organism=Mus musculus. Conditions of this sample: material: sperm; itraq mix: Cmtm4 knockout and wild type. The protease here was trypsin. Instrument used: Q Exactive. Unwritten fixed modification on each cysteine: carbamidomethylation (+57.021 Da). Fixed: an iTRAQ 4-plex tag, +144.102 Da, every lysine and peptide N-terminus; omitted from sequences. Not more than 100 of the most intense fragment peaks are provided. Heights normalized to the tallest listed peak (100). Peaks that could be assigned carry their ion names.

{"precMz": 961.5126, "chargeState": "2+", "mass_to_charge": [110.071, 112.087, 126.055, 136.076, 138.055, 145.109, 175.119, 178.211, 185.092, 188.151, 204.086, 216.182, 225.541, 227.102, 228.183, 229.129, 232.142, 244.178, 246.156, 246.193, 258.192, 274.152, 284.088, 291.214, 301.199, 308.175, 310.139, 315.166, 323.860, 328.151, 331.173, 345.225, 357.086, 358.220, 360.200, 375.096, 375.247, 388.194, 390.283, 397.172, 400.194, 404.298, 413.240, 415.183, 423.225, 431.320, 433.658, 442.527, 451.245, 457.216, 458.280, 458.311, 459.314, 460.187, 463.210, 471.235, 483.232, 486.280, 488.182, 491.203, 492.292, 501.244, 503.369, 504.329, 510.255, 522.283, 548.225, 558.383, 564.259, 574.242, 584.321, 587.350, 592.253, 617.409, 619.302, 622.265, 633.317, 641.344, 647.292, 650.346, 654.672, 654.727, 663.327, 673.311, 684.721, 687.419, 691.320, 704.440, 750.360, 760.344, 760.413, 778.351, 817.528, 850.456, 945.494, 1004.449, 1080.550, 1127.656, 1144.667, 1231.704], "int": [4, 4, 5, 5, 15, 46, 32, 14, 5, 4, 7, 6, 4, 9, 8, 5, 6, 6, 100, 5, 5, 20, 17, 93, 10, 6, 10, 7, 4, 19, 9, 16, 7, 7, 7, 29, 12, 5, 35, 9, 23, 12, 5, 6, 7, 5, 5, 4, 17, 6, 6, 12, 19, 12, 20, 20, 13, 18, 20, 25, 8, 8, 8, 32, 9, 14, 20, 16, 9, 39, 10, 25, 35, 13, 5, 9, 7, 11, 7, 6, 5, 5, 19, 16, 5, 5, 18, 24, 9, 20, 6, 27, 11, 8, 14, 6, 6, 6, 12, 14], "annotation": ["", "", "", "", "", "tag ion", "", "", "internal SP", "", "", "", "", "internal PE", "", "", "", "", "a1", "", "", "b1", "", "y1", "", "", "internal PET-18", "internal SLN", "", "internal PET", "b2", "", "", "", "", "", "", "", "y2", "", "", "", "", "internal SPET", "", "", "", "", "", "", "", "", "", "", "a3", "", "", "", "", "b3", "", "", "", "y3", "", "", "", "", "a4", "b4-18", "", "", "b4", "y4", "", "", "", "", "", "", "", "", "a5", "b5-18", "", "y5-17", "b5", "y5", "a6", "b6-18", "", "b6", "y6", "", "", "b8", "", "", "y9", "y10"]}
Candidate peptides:
- EGCTVSPETISLNVK 0.99
Chemical formula: C76[13C]6H140N20[15N]2O28S | Monoisotopic mass: 1921.0070 Da | Cleavages seen: 13 of 14 | Residues the ladder does not order: P7-E8